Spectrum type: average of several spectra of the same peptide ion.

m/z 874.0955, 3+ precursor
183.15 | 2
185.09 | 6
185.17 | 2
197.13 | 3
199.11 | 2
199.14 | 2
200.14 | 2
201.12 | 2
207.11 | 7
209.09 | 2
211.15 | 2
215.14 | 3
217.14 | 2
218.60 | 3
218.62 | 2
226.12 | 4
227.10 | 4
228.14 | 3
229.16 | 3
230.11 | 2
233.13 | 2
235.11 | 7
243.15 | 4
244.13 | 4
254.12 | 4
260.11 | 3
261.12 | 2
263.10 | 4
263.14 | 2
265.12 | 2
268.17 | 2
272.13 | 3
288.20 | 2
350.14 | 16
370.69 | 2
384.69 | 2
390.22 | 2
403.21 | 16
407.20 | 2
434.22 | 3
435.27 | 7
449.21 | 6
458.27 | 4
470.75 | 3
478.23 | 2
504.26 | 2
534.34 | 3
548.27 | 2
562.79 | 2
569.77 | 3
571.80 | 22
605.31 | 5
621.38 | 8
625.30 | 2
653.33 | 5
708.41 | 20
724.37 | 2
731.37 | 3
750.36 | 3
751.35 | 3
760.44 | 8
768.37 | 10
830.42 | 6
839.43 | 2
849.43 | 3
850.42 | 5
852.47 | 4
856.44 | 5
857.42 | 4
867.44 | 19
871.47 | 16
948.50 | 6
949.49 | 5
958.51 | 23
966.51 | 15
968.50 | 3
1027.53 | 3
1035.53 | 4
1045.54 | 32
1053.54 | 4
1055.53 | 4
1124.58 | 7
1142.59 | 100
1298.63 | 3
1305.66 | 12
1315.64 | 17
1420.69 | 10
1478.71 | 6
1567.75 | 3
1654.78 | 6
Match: NKFNTYVVSFDYPSSYSSVFLR
P(correct): 99%
Modified residues: none | Source protein: Endoribonuclease antitoxin GhoS (ghoS, P0AF61) | Protein positions: 5-26 | Protein's organism: Escherichia coli | Residues whose order the peaks leave open: N1-K2, L21-R22
Marked peaks: y10 = 1142.59; y9 = 1045.54; y8 = 958.51; y10++ = 571.80; y6 = 708.41; b7 = 867.44; b11 = 1315.64; int. SFD = 350.14; y7 = 871.47; b8 = 966.51; y11 = 1305.66; y12 = 1420.69; b6 = 768.37; y5 = 621.38; y10-H2O = 1124.58; y3 = 435.27; int. SF-CO = 207.11; int. SF = 235.11; b12 = 1478.71; b8-H2O = 948.50; int. PS = 185.09; int. VSFD = 449.21; y14 = 1654.78; y11++ = 653.33; b5 = 605.31; b8-NH3 = 949.49; b7-NH3 = 850.42; int. FD = 263.10; b9 = 1053.54; b2-NH3 = 226.12; int. PSS-H2O = 254.12; b9-H2O = 1035.53; b2 = 243.15; b7-H2O = 849.43; y13 = 1567.75; y9-H2O = 1027.53; y8-H2O++ = 470.75; y4 = 534.34; b6-NH3 = 751.35; b7++ = 434.22; int. PSS = 272.13; b6-H2O = 750.36; y10-H2O++ = 562.79; y2 = 288.20; int. YV = 263.14; b3 = 390.22; b4 = 504.26; int. YP = 261.12; b6++ = 384.69; int. YP-CO = 233.13; int. NTYV = 478.23; int. VV = 199.14; int. TY = 265.12

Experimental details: Sample species: Escherichia coli. For these spectra the fragmentation method was HCD.